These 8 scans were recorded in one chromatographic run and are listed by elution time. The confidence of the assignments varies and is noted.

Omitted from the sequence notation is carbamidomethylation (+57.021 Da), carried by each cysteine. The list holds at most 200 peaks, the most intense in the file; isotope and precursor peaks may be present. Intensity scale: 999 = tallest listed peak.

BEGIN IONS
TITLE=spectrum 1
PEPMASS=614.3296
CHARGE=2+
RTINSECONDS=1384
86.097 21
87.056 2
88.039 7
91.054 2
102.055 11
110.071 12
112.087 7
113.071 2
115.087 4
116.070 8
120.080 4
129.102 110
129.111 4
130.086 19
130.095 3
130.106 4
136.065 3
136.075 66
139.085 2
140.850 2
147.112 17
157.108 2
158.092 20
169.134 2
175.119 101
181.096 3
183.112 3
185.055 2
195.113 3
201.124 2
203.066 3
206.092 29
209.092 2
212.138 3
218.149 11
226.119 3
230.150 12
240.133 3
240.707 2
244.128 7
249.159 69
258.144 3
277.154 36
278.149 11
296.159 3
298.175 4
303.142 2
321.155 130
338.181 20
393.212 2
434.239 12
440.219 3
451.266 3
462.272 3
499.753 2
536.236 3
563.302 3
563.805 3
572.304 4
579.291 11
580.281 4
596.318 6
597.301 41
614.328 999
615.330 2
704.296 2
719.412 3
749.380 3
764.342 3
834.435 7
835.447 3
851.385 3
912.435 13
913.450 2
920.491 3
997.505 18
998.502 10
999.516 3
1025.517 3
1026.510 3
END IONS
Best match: TKYDKELMAK as its M+1 isotope - 98%
Modified residues: none
Calculated mass: 1225.6377 Da
Source protein: Paramyosin (MEDL_24660, A0A8S3RM96)
Identified fragments: [(147.11, "y1"), (218.15, "y2"), (462.27, "y4"), (296.16, "y5^2"), (719.41, "y6"), (834.44, "y7"), (997.51, "y8"), (563.30, "y9^2"), (230.15, "b2"), (393.21, "b3"), (129.10, "y1-18"), (130.09, "y1-17"), (201.12, "y2-17"), (212.14, "b2-18"), (536.24, "internal YDKE"), (86.10, "imm(L/I)"), (88.04, "imm(D)"), (102.06, "imm(E)"), (136.08, "imm(Y)"), (563.81, "y9^2+i"), (998.50, "y8+i")]

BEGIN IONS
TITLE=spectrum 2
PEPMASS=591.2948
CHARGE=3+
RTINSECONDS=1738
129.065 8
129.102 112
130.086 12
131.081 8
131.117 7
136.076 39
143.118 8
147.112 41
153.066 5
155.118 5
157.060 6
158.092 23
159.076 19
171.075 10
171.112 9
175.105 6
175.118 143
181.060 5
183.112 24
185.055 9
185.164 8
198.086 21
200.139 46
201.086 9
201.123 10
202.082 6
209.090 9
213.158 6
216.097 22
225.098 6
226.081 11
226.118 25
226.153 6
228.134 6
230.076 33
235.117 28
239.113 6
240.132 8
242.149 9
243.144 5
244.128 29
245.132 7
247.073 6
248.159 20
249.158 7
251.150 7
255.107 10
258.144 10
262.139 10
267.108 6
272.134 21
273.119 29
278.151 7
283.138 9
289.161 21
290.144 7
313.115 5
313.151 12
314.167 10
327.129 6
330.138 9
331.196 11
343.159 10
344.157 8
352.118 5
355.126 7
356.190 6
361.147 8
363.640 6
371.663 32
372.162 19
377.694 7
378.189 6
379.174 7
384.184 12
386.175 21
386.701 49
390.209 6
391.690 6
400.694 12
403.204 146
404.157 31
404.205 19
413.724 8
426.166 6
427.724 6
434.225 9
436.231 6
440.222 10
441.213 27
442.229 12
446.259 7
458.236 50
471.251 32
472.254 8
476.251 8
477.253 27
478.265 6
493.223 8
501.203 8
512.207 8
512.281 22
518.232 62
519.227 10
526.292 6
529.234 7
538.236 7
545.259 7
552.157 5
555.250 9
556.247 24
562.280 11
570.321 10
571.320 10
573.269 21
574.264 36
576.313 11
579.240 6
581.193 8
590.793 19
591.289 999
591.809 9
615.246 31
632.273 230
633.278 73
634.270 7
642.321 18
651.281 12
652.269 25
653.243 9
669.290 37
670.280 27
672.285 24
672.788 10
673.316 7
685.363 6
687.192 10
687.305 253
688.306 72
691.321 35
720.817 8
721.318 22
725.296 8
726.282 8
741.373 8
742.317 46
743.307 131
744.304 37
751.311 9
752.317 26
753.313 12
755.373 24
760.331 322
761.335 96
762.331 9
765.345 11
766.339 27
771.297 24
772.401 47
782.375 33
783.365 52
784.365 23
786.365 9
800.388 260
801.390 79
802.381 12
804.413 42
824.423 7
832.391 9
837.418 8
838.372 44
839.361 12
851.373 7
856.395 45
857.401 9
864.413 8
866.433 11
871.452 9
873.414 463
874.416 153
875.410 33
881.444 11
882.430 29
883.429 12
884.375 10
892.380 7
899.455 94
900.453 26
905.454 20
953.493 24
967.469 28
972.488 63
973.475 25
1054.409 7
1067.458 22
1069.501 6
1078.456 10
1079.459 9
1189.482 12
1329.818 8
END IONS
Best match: GTGNKN(+0.98)NIVIQNDNNR - 70%; alternatively GTGNKNN(+0.98)IVIQNDNNR - 25%
The fragments leave the site open.
Source protein: HSPA5 (MEDL_40066, A0A8S3T5E1)
Identified fragments under the best match: [(175.12, "y1"), (289.16, "y2"), (403.20, "y3"), (518.23, "y4"), (632.27, "y5"), (760.33, "y6"), (873.41, "y7"), (972.49, "y8"), (159.08, "b2"), (216.10, "b3"), (330.14, "b4"), (458.24, "b5"), (687.31, "b7"), (344.16, "b7^2"), (800.39, "b8"), (400.69, "b8^2"), (899.46, "b9"), (158.09, "y1-17"), (272.13, "y2-17"), (386.18, "y3-17"), (501.20, "y4-17"), (615.25, "y5-17"), (742.32, "y6-18"), (743.31, "y6-17"), (371.66, "y6-18^2"), (856.40, "y7-17"), (198.09, "b3-18"), (313.12, "b4-17"), (440.22, "b5-18"), (441.21, "b5-17"), (555.25, "b6-18"), (669.29, "b7-18"), (670.28, "b7-17"), (782.38, "b8-18"), (783.37, "b8-17"), (391.69, "b8-18^2"), (881.44, "b9-18"), (882.43, "b9-17"), (131.08, "a2"), (591.29, "prec^3"), (185.16, "internal IV-28"), (200.14, "internal NI-28"), (202.08, "internal N(+0.98)N-28"), (213.16, "internal IV"), (228.13, "internal NI"), (230.08, "internal N(+0.98)N"), (242.15, "internal IQ"), (243.14, "internal NK"), (244.13, "internal KN(+0.98)"), (255.11, "internal TGN-18"), (273.12, "internal TGN"), (343.16, "internal N(+0.98)NI"), (356.19, "internal IQN"), (442.23, "internal N(+0.98)NIV"), (245.13, "internal KN(+0.98)+i"), (372.16, "y6-18^2+i"), (404.21, "y3+i"), (633.28, "y5+i"), (688.31, "b7+i"), (744.30, "y6-17+i"), (761.34, "y6+i"), (784.37, "b8-17+i"), (801.39, "b8+i"), (857.40, "y7-17+i"), (874.42, "y7+i"), (883.43, "b9-17+i"), (900.45, "b9+i")]

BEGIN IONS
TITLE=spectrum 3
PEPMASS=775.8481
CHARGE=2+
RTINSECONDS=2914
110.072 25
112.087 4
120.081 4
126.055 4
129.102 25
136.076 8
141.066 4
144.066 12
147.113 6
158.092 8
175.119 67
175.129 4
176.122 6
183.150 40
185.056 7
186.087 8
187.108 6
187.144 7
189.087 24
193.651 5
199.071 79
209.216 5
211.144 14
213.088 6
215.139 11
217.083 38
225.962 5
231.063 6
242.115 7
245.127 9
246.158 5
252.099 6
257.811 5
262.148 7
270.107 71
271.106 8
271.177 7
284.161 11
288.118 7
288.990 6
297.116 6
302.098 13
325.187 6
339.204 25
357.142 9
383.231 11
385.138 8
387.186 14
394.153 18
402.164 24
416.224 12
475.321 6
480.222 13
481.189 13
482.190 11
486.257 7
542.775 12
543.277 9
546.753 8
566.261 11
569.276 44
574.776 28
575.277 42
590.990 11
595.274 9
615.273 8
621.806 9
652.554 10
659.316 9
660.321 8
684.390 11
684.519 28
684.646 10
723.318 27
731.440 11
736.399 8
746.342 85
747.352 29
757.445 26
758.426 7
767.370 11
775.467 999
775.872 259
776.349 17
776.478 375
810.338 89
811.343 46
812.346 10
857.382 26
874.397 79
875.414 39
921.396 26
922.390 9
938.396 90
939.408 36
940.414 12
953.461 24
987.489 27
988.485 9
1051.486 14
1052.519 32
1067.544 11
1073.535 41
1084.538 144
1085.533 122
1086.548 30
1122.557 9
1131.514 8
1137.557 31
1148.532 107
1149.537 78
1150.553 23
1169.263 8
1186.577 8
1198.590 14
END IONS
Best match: DTANPLQSNESM(+15.99)AR as its M+1 isotope - 99%
Modified residues: oxidation on M12
Calculated mass: 1548.6838 Da
Source protein: SH3 domain-containing protein (MEDL_40552, A0A8S3T9U4)
Identified fragments: [(175.12, "y1"), (246.16, "y2"), (480.22, "y4"), (723.32, "y6"), (810.34, "y7"), (938.40, "y8"), (1051.49, "y9"), (1148.53, "y10"), (574.78, "y10^2"), (217.08, "b2"), (288.12, "b3"), (402.16, "b4"), (158.09, "y1-17"), (416.22, "y4-64"), (746.34, "y7-64"), (874.40, "y8-64"), (987.49, "y9-64"), (1084.54, "y10-64"), (1131.51, "y10-17"), (542.78, "y10-64^2"), (566.26, "y10-17^2"), (199.07, "b2-18"), (270.11, "b3-18"), (385.14, "b4-17"), (595.27, "b6-17"), (189.09, "a2"), (325.19, "internal NPL"), (339.20, "internal PLQ"), (112.09, "imm(R-17)"), (176.12, "y1+i"), (543.28, "y10-64^2+i"), (575.28, "y10^2+i"), (747.35, "y7-64+i"), (811.34, "y7+i"), (812.35, "y7+2i"), (988.49, "y9-64+i"), (1085.53, "y10-64+i"), (1149.54, "y10+i")]

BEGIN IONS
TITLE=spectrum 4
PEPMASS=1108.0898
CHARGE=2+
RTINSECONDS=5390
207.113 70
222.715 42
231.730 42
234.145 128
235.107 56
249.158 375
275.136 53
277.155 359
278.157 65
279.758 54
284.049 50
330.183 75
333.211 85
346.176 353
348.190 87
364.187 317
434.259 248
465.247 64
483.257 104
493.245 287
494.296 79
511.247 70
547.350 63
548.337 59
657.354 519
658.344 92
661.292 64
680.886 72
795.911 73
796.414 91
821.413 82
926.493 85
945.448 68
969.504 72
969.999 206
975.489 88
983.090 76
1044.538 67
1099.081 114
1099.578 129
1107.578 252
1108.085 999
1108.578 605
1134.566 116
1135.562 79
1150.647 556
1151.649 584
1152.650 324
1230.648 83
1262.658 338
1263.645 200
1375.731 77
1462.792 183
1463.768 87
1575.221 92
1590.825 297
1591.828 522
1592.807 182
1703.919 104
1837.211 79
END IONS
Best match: YLSFIGASIKDDDNKLTVSK as its M+1 isotope - 99%
Modified residues: none
Calculated mass: 2213.1580 Da
Source protein: Dolichyl-diphosphooligosaccharide--protein glycosyltransferase subunit 1 (MEDL_18296, A0A8S3R481)
Identified fragments: [(234.15, "y2"), (333.21, "y3"), (434.26, "y4"), (547.35, "y5"), (1134.57, "y10"), (1262.66, "y11"), (1375.73, "y12"), (1462.79, "y13"), (1590.83, "y15"), (795.91, "y15^2"), (1703.92, "y16"), (969.50, "y18^2"), (277.16, "b2"), (364.19, "b3"), (511.25, "b4"), (346.18, "b3-18"), (493.25, "b4-18"), (821.41, "b8-18"), (249.16, "a2"), (483.26, "a4"), (1099.08, "prec-17^2"), (1107.58, "prec^2"), (207.11, "internal SF-28"), (235.11, "internal SF"), (330.18, "internal LSF-18"), (348.19, "internal LSF"), (278.16, "b2+i"), (796.41, "y15^2+i"), (970.00, "y18^2+i"), (1099.58, "prec-17^2+i"), (1108.09, "prec^2+i"), (1108.58, "prec^2+2i"), (1135.56, "y10+i"), (1591.83, "y15+i")]

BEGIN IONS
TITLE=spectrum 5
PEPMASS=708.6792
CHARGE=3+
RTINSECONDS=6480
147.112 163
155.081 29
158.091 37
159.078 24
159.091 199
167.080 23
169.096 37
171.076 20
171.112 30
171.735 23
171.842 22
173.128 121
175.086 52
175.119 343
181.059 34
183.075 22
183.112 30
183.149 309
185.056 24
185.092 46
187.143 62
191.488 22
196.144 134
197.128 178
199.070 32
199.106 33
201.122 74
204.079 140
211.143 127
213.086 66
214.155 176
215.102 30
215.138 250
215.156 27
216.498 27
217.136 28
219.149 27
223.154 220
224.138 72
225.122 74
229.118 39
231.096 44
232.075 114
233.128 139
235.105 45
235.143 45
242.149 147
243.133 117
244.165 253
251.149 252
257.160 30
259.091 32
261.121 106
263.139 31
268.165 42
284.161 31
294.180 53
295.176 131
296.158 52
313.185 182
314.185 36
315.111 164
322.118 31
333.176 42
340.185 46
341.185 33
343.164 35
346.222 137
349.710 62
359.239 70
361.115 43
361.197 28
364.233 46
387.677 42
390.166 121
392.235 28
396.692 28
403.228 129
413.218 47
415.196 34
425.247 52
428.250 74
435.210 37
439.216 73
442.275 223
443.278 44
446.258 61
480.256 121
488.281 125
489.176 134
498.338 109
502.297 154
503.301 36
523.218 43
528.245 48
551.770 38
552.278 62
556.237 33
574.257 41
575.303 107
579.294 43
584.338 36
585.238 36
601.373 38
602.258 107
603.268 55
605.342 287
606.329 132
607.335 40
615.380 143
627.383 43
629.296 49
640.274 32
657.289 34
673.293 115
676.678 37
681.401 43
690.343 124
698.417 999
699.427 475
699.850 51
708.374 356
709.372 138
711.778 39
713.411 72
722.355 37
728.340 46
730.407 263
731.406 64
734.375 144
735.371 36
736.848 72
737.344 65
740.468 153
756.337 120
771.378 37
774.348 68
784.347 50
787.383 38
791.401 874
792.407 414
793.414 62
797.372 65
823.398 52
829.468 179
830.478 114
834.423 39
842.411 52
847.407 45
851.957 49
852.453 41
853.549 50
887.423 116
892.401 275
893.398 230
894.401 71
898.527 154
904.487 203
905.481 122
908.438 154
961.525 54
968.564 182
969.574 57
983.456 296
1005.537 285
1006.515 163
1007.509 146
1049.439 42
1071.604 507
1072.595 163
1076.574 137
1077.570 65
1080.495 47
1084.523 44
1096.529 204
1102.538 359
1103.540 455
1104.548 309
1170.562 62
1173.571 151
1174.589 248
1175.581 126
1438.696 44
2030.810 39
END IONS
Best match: CAEQIATLCATLGEYPAVR as its M+1 isotope - 99%
Modified residues: only the fixed ones
Calculated mass: 2122.0187 Da
Identified fragments: [(175.12, "y1"), (442.28, "y4"), (605.34, "y5"), (734.38, "y6"), (791.40, "y7"), (904.49, "y8"), (1005.54, "y9"), (1076.57, "y10"), (232.08, "b2"), (361.12, "b3"), (489.18, "b4"), (602.26, "b5"), (673.29, "b6"), (774.35, "b7"), (887.42, "b8"), (158.09, "y1-17"), (257.16, "y2-17"), (425.25, "y4-17"), (585.24, "b5-17"), (756.34, "b7-18"), (204.08, "a2"), (268.17, "internal PAV"), (313.19, "internal QIA"), (390.17, "internal EYP"), (443.28, "y4+i"), (792.41, "y7+i"), (793.41, "y7+2i"), (1077.57, "y10+i")]

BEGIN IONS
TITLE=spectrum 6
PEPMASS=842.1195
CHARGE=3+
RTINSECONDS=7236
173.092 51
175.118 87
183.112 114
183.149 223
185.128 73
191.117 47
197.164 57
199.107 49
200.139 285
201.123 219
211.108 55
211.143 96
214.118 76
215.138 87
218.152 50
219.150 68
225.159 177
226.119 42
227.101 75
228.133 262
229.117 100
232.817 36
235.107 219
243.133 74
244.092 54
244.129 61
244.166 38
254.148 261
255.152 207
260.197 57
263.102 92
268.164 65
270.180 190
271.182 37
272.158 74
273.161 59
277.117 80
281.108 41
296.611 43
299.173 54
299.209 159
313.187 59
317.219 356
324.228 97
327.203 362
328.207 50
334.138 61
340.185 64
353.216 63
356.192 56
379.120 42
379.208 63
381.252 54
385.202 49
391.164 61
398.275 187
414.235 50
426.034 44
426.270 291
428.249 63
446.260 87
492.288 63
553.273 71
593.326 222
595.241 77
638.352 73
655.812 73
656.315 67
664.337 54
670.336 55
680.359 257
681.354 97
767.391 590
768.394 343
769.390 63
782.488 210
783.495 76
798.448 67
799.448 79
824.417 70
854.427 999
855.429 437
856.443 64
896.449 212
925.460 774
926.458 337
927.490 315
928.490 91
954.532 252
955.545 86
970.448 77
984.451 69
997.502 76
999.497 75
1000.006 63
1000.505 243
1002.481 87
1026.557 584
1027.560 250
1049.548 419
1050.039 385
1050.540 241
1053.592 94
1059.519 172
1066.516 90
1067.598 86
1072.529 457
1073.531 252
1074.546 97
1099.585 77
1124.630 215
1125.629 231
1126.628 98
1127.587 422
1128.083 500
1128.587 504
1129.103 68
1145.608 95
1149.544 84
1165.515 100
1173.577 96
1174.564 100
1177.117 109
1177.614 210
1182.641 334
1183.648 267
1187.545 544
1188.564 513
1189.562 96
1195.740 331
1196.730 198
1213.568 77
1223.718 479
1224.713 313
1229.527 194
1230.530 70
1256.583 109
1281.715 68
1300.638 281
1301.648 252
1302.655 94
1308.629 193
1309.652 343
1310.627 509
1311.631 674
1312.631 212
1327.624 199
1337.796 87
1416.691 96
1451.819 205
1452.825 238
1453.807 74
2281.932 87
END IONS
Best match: GLVGVVTRPTSGVIDFASSSFEGIK as its M+1 isotope - 99%
Modified residues: none
Calculated mass: 2522.3381 Da
Identified fragments: [(260.20, "y2"), (317.22, "y3"), (446.26, "y4"), (593.33, "y5"), (680.36, "y6"), (767.39, "y7"), (854.43, "y8"), (925.46, "y9"), (1072.53, "y10"), (1187.55, "y11"), (1300.64, "y12"), (1049.55, "y20^2"), (1127.59, "y22^2"), (1177.12, "y23^2"), (270.18, "b3"), (327.20, "b4"), (426.27, "b5"), (782.49, "b8"), (1124.63, "b12"), (1223.72, "b13"), (1451.82, "b15"), (299.21, "y3-18"), (428.25, "y4-18"), (398.28, "a5"), (226.12, "internal SGV-18"), (244.13, "internal SGV"), (334.14, "internal DFA"), (271.18, "b3+i"), (328.21, "b4+i"), (768.39, "y7+i"), (769.39, "y7+2i"), (783.50, "b8+i"), (855.43, "y8+i"), (926.46, "y9+i"), (1073.53, "y10+i"), (1125.63, "b12+i"), (1126.63, "b12+2i"), (1128.08, "y22^2+i"), (1128.59, "y22^2+2i"), (1177.61, "y23^2+i"), (1224.71, "b13+i"), (1301.65, "y12+i"), (1302.66, "y12+2i"), (1452.83, "b15+i")]

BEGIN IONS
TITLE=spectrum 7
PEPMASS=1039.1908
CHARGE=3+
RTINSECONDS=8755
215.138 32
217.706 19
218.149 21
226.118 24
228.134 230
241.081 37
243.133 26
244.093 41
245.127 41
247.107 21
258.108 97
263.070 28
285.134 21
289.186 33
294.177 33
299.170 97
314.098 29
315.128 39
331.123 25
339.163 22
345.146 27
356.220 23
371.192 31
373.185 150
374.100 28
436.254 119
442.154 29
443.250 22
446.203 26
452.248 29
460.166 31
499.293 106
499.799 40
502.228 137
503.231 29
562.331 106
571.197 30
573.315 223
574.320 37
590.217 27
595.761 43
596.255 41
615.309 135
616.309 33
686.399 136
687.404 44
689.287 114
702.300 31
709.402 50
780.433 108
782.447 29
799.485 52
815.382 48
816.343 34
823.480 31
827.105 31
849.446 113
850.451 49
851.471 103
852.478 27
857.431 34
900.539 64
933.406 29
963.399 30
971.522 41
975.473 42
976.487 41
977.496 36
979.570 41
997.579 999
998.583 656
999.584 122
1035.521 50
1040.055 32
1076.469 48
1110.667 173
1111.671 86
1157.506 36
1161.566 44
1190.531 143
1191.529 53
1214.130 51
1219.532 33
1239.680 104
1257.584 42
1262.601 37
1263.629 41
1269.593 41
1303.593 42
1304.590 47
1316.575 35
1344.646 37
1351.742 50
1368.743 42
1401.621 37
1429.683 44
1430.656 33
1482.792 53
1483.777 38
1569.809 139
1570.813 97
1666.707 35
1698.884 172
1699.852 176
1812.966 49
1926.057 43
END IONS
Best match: VQAQDM(+15.99)PFQELIESDQEIPTLLHFAAK as its M+1 isotope - 90%; alternatively VQAQDM(+15.99)PFQELIESDQ(+0.98)EIPTLLHFAAK - 10%
The extra dalton could be deamidation or an isotope peak.
Modified residues: oxidation on M6
Calculated mass: 3113.5380 Da
Source protein: PIK3AP1 (MEDL_35201, A0A8S3SNU5)
Identified fragments under the best match: [(218.15, "y2"), (289.19, "y3"), (436.25, "y4"), (573.32, "y5"), (686.40, "y6"), (799.49, "y7"), (900.54, "y8"), (997.58, "y9"), (499.29, "y9^2"), (1110.67, "y10"), (1482.79, "y13"), (1569.81, "y14"), (1698.88, "y15"), (1344.65, "y23^2"), (228.13, "b2"), (299.17, "b3"), (689.29, "b6"), (933.41, "b8"), (1190.53, "b10"), (1303.59, "b11"), (782.45, "y7-17"), (979.57, "y9-18"), (215.14, "internal TL"), (243.13, "internal EL"), (244.09, "internal QD"), (245.13, "internal PF"), (258.11, "internal QE"), (263.07, "internal DM(+15.99)"), (285.13, "internal HF"), (315.13, "internal AQD"), (331.12, "internal SDQ"), (371.19, "internal QEL"), (373.19, "internal PFQ"), (443.25, "internal LIES"), (460.17, "internal ESDQ"), (502.23, "internal PFQE"), (562.33, "internal PTLLH"), (615.31, "internal PFQEL"), (709.40, "internal PTLLHF"), (499.80, "y9^2+i"), (503.23, "internal PFQE+i"), (574.32, "y5+i"), (616.31, "internal PFQEL+i"), (687.40, "y6+i"), (998.58, "y9+i"), (999.58, "y9+2i"), (1111.67, "y10+i"), (1191.53, "b10+i"), (1304.59, "b11+i"), (1570.81, "y14+i")]

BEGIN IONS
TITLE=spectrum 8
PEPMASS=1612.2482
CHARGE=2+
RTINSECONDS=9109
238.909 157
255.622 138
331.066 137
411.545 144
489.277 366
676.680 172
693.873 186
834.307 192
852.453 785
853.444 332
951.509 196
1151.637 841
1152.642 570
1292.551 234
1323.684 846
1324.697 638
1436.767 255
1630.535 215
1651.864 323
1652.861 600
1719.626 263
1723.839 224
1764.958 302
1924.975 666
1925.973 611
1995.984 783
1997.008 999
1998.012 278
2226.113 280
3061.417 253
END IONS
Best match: SDENYNEFDIACLTNLGDLSVYTVNSLR as its M+1 isotope - 75%; alternatively SDENYN(+0.98)EFDIACLTNLGDLSVYTVNSLR - 5%; alternatively SDEN(+0.98)YNEFDIACLTNLGDLSVYTVNSLR - 5%
The extra dalton could be deamidation or an isotope peak.
Identified fragments under the best match: [(489.28, "y4"), (852.45, "y7"), (1151.64, "y10"), (1323.68, "y12"), (1436.77, "y13"), (1651.86, "y15"), (1764.96, "y16"), (1924.98, "y17"), (1152.64, "y10+i"), (1324.70, "y12+i"), (1652.86, "y15+i"), (1925.97, "y17+i")]

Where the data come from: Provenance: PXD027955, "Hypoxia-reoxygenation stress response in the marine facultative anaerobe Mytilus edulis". Sample origin: Mytilus edulis. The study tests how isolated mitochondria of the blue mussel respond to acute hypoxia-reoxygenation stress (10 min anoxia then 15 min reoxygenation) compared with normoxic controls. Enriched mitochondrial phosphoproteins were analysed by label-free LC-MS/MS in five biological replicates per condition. The sample: material: digestive gland mitochondria; extract: phosphoprotein enrichment; treatment: hypoxia-reoxygenation (10 min anoxia, 15 min reoxygenation). Protein cleavage by trypsin. Measurements were performed with Q Exactive as the instrument.